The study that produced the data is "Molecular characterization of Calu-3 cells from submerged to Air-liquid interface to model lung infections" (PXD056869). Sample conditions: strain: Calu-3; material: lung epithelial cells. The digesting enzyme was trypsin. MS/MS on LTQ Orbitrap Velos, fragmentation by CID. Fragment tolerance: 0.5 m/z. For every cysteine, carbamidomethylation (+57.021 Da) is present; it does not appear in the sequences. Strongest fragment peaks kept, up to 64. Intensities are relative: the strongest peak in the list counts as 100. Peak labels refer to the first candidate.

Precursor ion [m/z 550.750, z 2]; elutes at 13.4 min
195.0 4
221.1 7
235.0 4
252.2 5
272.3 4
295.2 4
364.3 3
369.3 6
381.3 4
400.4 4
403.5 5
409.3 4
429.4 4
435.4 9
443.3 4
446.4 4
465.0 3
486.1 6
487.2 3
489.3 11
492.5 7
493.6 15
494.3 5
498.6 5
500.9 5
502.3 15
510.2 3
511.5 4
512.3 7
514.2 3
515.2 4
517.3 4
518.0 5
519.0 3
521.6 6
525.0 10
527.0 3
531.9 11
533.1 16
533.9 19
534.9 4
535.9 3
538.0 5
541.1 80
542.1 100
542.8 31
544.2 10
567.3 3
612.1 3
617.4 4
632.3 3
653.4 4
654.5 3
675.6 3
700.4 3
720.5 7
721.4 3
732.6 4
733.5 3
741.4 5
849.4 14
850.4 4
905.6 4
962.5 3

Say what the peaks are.
489.3	y4
720.5	y6
849.4	y7
493.6	y8^2+
252.2	b2
381.3	b3
541.1	b4
612.1	b5
235.0	b2-NH3
542.1	p-H2O^2+
721.4	y6 iso1
850.4	y7 iso1

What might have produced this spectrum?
{"NHECASINR": "probable"}

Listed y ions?
y4, y6, y7 and y8.